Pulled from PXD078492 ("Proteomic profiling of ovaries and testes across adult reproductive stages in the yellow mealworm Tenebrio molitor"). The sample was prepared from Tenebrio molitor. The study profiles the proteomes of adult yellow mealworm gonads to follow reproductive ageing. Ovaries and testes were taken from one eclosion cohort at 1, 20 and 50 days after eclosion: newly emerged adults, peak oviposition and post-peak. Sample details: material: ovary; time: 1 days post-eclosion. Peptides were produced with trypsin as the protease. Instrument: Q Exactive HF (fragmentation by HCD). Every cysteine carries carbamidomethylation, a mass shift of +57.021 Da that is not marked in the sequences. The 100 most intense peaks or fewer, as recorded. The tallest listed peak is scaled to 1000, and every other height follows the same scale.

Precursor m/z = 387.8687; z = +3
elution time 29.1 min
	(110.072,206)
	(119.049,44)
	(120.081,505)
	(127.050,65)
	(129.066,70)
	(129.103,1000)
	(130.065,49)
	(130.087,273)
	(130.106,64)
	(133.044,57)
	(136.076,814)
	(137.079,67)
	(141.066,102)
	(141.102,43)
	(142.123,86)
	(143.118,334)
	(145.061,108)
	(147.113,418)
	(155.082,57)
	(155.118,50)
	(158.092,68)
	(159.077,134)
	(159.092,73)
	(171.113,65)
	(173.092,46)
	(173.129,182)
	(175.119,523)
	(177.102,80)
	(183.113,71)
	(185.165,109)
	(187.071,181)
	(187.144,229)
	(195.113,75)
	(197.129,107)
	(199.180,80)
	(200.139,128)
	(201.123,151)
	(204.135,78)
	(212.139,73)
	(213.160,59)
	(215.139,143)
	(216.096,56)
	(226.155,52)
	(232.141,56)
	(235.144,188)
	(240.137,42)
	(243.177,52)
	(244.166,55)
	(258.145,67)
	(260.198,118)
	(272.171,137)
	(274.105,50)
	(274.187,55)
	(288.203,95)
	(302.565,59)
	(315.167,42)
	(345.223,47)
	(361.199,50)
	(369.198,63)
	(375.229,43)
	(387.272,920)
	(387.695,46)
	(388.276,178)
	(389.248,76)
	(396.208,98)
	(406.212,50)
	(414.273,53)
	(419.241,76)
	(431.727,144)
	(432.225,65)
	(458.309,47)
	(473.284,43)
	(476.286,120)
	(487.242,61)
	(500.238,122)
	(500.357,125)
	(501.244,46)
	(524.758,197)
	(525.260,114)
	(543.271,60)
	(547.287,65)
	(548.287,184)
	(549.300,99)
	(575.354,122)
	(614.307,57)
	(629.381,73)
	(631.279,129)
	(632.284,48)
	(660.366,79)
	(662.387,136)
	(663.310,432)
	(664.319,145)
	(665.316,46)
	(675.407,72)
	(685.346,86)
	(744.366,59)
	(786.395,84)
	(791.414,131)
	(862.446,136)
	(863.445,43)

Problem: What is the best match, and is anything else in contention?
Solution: IGEAKDELMR, probability 0.99

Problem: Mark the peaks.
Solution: a2 (143.118), y1-NH3 (158.092), b2 (171.113), y1 (175.119), int. AKD (315.167), y6²⁺ (396.208), y3 (419.241), y7²⁺ (431.727), y7²⁺ 13C (432.225), y8-H2O²⁺ (487.242), y9²⁺ (524.758), y9²⁺ 13C (525.260), y4 (548.287), y5 (663.310), y5 13C (664.319), y5 13C2 (665.316), y6 (791.414), y7 (862.446), y7 13C (863.445)

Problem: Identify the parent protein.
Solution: small monomeric GTPase (GEV33_007323, A0A8J6LD47), residues 44 to 53.

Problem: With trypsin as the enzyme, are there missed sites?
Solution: Missed cleavages: 1; C-terminal to K5.

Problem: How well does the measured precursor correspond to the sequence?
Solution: Calculated m/z 387.8693 implies an error of -1.5 ppm.

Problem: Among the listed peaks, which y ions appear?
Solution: y1, y3, y4, y5, y6, y7 and y9.